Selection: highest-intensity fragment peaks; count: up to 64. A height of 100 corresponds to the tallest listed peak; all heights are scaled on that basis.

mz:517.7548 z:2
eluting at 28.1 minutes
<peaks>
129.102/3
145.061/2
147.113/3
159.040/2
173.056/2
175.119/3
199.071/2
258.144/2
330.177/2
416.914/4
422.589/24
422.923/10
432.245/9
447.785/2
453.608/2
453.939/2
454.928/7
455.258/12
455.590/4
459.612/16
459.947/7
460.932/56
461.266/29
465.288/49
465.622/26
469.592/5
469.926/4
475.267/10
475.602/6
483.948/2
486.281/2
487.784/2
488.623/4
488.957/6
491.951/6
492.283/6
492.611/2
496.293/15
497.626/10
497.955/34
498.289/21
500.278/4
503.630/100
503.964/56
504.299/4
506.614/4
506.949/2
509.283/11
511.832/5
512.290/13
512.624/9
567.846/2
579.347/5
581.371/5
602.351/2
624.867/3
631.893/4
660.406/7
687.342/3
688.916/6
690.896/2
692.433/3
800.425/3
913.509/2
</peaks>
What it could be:
- ESSEVNIEK (prob. 0.90)
Formula: C42H71N11O19 | Calculated monoisotopic mass: 1033.4928 Da | Matched intensity: 2% | Cleavages seen: 2 of 8 | Organism: Trichoplusia ni | Precursor neutral mass: 1033.495 Da
Peak labels: y1-18 129.102 | y1 147.113 | b2-18 199.071 | y2-18 258.144 | y5 602.351 | y7-18 800.425

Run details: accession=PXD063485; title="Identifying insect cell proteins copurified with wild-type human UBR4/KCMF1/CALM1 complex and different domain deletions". The material is from Trichoplusia ni. Sample conditions: strain: High Five cells; material: purified recombinant human UBR4/KCMF1/CALM1 complex with copurified insect proteins; extract: HisTrap affinity and size-exclusion purification. The sample was digested using trypsin. The mass spectrometer used was Orbitrap Exploris 480, with HCD as the fragmentation method.